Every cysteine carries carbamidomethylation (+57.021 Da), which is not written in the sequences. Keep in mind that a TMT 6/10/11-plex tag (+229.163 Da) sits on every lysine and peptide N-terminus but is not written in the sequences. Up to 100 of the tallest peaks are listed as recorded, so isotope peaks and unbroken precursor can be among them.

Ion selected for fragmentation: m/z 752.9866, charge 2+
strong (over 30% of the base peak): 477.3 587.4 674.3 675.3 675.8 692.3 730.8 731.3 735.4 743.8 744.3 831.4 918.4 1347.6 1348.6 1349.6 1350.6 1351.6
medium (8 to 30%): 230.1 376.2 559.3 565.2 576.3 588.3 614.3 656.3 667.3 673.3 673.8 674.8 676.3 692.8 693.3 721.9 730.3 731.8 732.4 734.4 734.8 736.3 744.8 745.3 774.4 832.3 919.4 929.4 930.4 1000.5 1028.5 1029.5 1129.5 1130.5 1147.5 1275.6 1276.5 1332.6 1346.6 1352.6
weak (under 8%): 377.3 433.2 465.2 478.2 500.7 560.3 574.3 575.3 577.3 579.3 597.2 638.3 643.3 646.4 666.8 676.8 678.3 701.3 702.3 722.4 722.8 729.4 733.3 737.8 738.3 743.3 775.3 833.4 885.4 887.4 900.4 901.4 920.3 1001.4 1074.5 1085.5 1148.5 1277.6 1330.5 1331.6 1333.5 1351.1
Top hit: KSGPTVTK
Assignment confidence: near certain
Modified residues: only the fixed ones
Matched intensity: 34%
Bonds covered: 6 of 7
Measured neutral mass: 1503.959 Da
Stretches of unproven order: P4-T5
Fragment assignments:
| m/z | ion |
|---|---|
| 918.4 | y7 |
| 587.4 | b1 |
| 731.3 | b3 |
| 743.8 | precursor-H2O++ |
| 674.3 | b2 |
| 831.4 | y6 |
| 477.3 | y2 |
| 1028.5 | b6 |
| 919.4 | y7 M+1 |
| 376.2 | y1 |
| 774.4 | y5 |
| 1129.5 | b7 |
| 588.3 | b1 M+1 |
| 576.3 | y3 |
| 929.4 | b5 |
| 1130.5 | b7 M+1 |
| 832.3 | y6 M+1 |
| 559.3 | a1 |
| 656.3 | b2-H2O |
| 1029.5 | b6 M+1 |
| 930.4 | b5 M+1 |
| 577.3 | y3 M+1 |
| 775.3 | y5 M+1 |
| 478.2 | y2 M+1 |
| 646.4 | a2 |
| 900.4 | y7-H2O |
| 377.3 | y1 M+1 |

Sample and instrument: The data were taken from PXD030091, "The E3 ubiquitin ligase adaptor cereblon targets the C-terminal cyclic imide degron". The study covers Homo sapiens and Bos taurus. The study maps C-terminal cyclic imide post-translational modifications in proteins and tests whether the E3 ligase adaptor cereblon recognises them as degrons. Proteomes of tissues (red blood cells, bovine lens) and human cell lines were profiled by TMT-labelled quantitative proteomics to see how cereblon regulates these modifications globally. Sample details: strain: MM.1S; material: cells. Digestion enzyme: trypsin. Fragment spectra were generated by CID and measured on Orbitrap Fusion Lumos. Fragment tolerance: 0.5 m/z.